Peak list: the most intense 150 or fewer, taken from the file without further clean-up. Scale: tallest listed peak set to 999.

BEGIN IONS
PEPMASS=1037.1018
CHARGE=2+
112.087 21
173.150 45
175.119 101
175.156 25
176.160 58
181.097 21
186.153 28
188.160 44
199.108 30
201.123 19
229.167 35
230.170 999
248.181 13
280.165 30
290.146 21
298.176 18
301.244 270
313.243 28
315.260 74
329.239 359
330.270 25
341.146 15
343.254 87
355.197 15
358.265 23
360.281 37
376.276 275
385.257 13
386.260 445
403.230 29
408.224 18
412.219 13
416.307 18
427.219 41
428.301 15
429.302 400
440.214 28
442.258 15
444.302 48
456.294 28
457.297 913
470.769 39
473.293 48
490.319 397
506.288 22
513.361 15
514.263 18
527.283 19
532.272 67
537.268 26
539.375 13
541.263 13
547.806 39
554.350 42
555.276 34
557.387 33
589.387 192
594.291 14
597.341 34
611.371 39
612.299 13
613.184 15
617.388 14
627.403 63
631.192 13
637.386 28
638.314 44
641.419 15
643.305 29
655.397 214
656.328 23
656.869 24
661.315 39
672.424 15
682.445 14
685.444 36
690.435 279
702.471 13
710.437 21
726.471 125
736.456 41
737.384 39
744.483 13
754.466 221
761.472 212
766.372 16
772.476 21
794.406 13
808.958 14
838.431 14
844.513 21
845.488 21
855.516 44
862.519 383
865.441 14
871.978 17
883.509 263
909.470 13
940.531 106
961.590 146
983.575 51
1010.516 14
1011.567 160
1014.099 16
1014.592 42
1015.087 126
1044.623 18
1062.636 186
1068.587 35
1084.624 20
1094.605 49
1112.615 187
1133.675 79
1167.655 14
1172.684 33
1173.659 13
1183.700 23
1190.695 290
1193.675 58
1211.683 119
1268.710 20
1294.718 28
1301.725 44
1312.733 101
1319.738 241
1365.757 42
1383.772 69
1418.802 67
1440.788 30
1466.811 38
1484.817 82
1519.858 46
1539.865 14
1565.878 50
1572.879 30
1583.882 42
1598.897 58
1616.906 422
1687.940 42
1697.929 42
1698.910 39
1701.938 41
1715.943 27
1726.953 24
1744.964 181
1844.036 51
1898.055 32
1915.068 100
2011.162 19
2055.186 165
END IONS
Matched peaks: y1+ +K(+229.16) at 376.276, y2+ +N at 490.319, y3+ +V at 589.387, y4+ +T at 690.435, y5+ +A at 761.472, y6+ +T at 862.519, y7+ +V at 961.590, y8+ +T at 1062.636, y9+ +A at 1133.675, y10+ +G at 1190.695, y11+ +E at 1319.738, y12+ +V at 1418.802, y13+ +T at 1519.858, y14+ +P at 1616.906, y14++ at 808.958, y15+ +A at 1687.940, y16+ +G at 1744.964, b1+ +(+229.16)-V at 329.239, b2+ +G at 386.260, b3+ +A at 457.297, b4+ +P at 554.350, b5+ +T at 655.397, b6+ +V at 754.466, b7+ +E at 883.509, b8+ +G at 940.531, b9+ +A at 1011.567, b10+ +T at 1112.615, b11+ +V at 1211.683, b12+ +T at 1312.733, b13+ +A at 1383.772, b14+ +T at 1484.817, b15+ +V at 1583.882, b16+ +N at 1697.929, y2-NH3+ at 473.293, y4-H2O+ at 672.424, y6-H2O+ at 844.513, y6-NH3+ at 845.488, y8-H2O+ at 1044.623, y10-H2O+ at 1172.684, y10-NH3+ at 1173.659, y11-H2O+ at 1301.725, y14-H2O+ at 1598.897, y16-H2O+ at 1726.953, b5-H2O+ at 637.386, b6-H2O+ at 736.456, b10-H2O+ at 1094.605, b11-H2O+ at 1193.675, b12-H2O+ at 1294.718, b13-H2O+ at 1365.757, b14-H2O+ at 1466.811, b15-H2O+ at 1565.878, a1+ at 301.244, a2+ at 358.265, a3+ at 429.302, a5+ at 627.403, a6+ at 726.471, a7+ at 855.516, a9+ at 983.575, a10+ at 1084.624, int PT-H2O at 181.097, int PT at 199.108, int TV at 201.123, int PTV-H2O at 280.165, int PTV at 298.176, int PTVE at 427.219, int PTVEGA at 555.276, whole tag at 230.170
Assignment: (+229.16)-VGAPTVEGATVTATVNK(+229.16), 0.99
Modified residues: a TMT 6/10/11-plex tag on the N-terminus and a TMT 6/10/11-plex tag on K17
Elemental formula: C85[13C]8H159N21[15N]2O29
Theoretical neutral mass: 2072.1883 Da
Mass error: +0.4 ppm
Explained intensity: 79%
Bonds covered: 16 of 16
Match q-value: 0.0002
Stretches of unproven order: none

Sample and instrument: The sample is from Staphylococcus aureus. The sample: tmt mix: ticagrelor doses and temperatures (2D thermal proteome profiling). The protease here was trypsin. Spectra were acquired on Q Exactive.